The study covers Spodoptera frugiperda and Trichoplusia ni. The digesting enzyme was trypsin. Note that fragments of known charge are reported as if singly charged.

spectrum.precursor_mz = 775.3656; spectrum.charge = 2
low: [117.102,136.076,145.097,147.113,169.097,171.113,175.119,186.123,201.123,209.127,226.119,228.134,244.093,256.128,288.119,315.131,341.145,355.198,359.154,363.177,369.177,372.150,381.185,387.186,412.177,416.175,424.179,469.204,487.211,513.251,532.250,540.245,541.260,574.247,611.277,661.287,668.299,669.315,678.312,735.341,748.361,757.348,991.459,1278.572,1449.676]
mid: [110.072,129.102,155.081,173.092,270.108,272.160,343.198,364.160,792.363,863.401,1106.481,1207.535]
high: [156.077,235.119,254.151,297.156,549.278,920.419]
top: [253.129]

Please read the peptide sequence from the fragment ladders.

Taking the precursor at m/z 775.3656 with its charge of 2+, we get a neutral mass of 1548.717 Da.

We read the y series from the C-terminus, starting from water plus a proton (19.018):
y1 156.077: +137.059 = H
y2 253.129: +97.052 = P
y3 381.185: +128.056 = Q
y5 549.278: +168.093 = a gap that could be A + P
y? 735.341: +186.063 = a gap that could be W, or A + D, or E + G
y? 792.363: +57.022 = G
y? 863.401: +71.038 = A
y? 920.419: +57.018 = G
y? 991.459: +71.040 = A
y? 1106.481: +115.022 = D
y? 1207.535: +101.054 = T
y? 1278.572: +71.037 = A
Whole peptide (MH+) minus the last y ion: 271.15 = an open gap

b ladder (N-terminus first), start = proton (1.007):
b2 173.092: +172.085 = a gap that could be A + T
b3 272.160: +99.068 = V
b4 343.198: +71.038 = A

So far the sequence reads [gap 172.085]VATDAGAG[gap 186.063][gap 168.093]QPH, with masses in place of the unread parts.

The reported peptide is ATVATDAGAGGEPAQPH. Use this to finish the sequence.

AT weighs 172.085, for the gap of 172.085.
GE weighs 186.064, for the gap of 186.063.
PA weighs 168.090, for the gap of 168.093.
Calculated mass 1548.717 Da; observed 1548.717 Da.

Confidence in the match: 0.99
What each peak is: 110.07 = imm. H; 145.10 = a2; 155.08 = b2-H2O; 156.08 = y1; 169.10 = internal-PA; 171.11 = internal-VA; 173.09 = b2; 201.12 = internal-TV; 226.12 = internal-QP; 235.12 = y2-H2O; 244.09 = internal-DAG; 253.13 = y2; 254.15 = b3-H2O; 270.11 = internal-ATD-H2O; 272.16 = b3; 288.12 = internal-ATD; 297.16 = internal-PAQ; 315.13 = internal-DAGA; 341.15 = internal-GGEP; 343.20 = b4; 359.15 = internal-ATDA; 363.18 = y3-H2O; 364.16 = y3-NH3; 381.19 = y3; 387.19 = internal-VATD; 532.25 = y5-NH3; 541.26 = b6-H2O; 549.28 = y5; 669.32 = b8-H2O; 735.34 = y7; 792.36 = y8; 863.40 = y9; 920.42 = y10; 991.46 = y11; 1106.48 = y12; 1207.54 = y13; 1278.57 = y14